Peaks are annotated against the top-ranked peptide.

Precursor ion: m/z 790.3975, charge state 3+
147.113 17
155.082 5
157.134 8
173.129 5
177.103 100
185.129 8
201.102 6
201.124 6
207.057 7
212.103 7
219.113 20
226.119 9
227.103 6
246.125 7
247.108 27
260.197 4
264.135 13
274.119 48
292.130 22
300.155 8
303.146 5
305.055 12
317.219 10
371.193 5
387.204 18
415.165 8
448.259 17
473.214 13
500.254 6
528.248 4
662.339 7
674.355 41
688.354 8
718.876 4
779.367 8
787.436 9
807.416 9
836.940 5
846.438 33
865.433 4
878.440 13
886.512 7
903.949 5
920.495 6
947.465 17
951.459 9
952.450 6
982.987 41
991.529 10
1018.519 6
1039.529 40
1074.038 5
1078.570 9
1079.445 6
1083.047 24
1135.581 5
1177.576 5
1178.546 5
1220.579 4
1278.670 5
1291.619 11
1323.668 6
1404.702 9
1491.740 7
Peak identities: 147.113: y1 | 260.197: y2 | 317.219: y3 | 448.259: y4 | 674.355: y6 | 787.436: y7 | 886.512: y8 | 846.438: y14^2 | 903.949: y15^2 | 947.465: y16^2 | 982.987: y17^2 | 1039.529: y18^2 | 1083.047: y19^2 | 292.130: b2 | 1074.038: y19-H2O^2 | 274.119: b2-H2O | 387.204: b3-H2O | 952.450: b16-H2O^2 | 177.103: a1 | 264.135: a2 | 157.134: internal IA-CO | 173.129: internal SI-CO | 185.129: internal IA | 201.124: internal SI | 227.103: internal PE | 415.165: internal PEMG | 528.248: internal PEMGI
Proposed peptide: (cam)-FSIASDYRLEEDVLPEMGIK (0.85)
Modified residues: carbamidomethylation on the N-terminus; Formula: C105H165N25O35S; Calculated mass: 2368.1621 Da; Explained intensity: 64%; Cleavages seen: 13 of 19; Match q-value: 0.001; Source protein: Serine (or cysteine) peptidase inhibitor, clade A, member 3K (Serpina3k, A0A0R4J0I1); Species: Mus musculus; Observed mass: 2368.171 Da

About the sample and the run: Sample origin: Mus musculus. Experimental condition: material: cerebrospinal fluid. The peptides result from digestion with trypsin. The mass spectrometer used was Q Exactive HF, with HCD as the fragmentation method.